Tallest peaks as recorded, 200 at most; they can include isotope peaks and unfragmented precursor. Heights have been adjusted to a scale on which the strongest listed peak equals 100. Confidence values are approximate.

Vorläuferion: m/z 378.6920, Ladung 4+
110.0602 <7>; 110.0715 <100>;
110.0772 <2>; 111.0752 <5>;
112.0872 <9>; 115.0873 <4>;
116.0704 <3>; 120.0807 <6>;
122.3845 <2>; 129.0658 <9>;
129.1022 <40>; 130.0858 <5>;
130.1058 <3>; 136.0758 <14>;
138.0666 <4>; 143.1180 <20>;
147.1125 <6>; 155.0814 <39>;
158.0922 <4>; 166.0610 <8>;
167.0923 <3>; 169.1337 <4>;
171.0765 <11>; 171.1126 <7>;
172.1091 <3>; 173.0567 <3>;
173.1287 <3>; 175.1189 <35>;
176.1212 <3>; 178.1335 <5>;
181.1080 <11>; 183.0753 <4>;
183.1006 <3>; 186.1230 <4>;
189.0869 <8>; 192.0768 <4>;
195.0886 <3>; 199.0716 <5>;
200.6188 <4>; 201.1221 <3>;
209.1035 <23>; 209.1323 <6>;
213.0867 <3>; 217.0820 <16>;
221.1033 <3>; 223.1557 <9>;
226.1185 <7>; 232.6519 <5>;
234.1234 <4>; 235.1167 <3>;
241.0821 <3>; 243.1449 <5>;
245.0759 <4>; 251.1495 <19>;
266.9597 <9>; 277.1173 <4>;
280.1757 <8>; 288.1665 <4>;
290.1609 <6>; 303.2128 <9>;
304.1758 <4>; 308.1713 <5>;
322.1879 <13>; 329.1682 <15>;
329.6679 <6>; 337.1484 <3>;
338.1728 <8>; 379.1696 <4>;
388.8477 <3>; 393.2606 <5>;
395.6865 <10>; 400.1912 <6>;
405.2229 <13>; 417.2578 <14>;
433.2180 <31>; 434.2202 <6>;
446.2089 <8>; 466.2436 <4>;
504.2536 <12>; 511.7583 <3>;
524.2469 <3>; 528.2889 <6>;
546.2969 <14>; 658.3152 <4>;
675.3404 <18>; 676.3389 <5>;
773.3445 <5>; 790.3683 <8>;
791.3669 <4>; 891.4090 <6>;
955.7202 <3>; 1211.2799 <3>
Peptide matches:
- EALHAVTDEENKR, probability 99%
PTMs: none
Formula: C62H102N20O24
Calculated mass: 1510.7376 Da
Error: +0.9 ppm
Intensity explained: 64%
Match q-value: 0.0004
Order not fixed by the main ion series: E1-L3, A5-V6
Peaks accounted for: imm H 110.0715; imm H 13C 111.0752; imm R-NH3 112.0872; internal AV-CO 143.1180; y1-NH3 158.0922; internal AV 171.1126; internal VT-CO 173.1287; y1 175.1189; y1 13C 176.1212; internal HA-CO 181.1080; b2-H2O 183.0753; internal TD-CO 189.0869; internal TD-H2O 199.0716; y3-NH3++ 200.6188; internal VT 201.1221; internal HA 209.1035; y3++ 209.1323; internal TD 217.0820; internal LH-CO 223.1557; b4++ 226.1185; internal NK 243.1449; internal DE 245.0759; internal LH 251.1495; y2 303.2128; internal HAV 308.1713; internal ALH 322.1879; y5-H2O++ 329.1682; y5-H2O++ 13C 329.6679; y5++ 338.1728; y6++ 395.6865; y10+++ 400.1912; y3 417.2578; b4-H2O 433.2180; b4-H2O 13C 434.2202; y7++ 446.2089; b5-H2O 504.2536; y4-H2O 528.2889; y4 546.2969; y5-NH3 658.3152; y5 675.3404; y5 13C 676.3389; y6-NH3 773.3445; y6 790.3683; y6 13C 791.3669; y7 891.4090

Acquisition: Protease for the digest: trypsin. The fragmentation method was HCD.